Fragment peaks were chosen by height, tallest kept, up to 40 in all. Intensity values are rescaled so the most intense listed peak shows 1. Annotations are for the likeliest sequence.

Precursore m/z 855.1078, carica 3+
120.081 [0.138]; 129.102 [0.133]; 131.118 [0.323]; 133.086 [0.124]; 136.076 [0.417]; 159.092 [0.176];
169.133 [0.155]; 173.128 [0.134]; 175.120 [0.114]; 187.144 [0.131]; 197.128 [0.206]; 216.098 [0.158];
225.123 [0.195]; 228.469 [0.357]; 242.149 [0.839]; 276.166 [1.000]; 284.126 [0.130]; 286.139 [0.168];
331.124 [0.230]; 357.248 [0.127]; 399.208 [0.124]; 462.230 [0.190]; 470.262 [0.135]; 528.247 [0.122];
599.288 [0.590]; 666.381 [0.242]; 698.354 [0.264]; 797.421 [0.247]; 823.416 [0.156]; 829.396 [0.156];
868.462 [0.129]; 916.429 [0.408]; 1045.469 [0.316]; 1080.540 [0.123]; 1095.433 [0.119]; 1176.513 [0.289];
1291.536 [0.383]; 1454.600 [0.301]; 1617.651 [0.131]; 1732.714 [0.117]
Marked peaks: 129.102 -> y1-H2O, 136.076 -> Imm-Y, 159.092 -> Imm-W, 331.124 -> a3, 357.248 -> y3, 599.288 -> b11-NH3²⁺, 823.416 -> y7
Suggested sequence: DNEVRELVTGTLWNLSSYEPLK
Conf.: tentative, 60%
Observed mass: 2562.302 Da
Likely co-fragmented peptide: LQIDPVMAETLQMSQDYYDMESMVHADTR (4+), giving 175.120 -> y1, 242.149 -> b2, 276.166 -> y2, 462.230 -> y4, 470.262 -> b4, 666.381 -> b6, 698.354 -> y6, 797.421 -> b7, 829.396 -> y7, 868.462 -> b8, 916.429 -> y8, 1045.469 -> y9, 1176.513 -> y10, 1291.536 -> y11, 1454.600 -> y12

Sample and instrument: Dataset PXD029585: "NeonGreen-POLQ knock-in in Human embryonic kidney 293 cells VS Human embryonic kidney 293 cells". Sample: Homo sapiens. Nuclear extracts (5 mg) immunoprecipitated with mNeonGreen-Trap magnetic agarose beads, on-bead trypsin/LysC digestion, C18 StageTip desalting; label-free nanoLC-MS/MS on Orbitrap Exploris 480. Sample details: strain: HEK-293T; material: nuclear extract; extract: mNeonGreen-Trap immunoprecipitation. Cleavage enzyme: trypsin. Instrument = Orbitrap Exploris 480; fragmentation = HCD.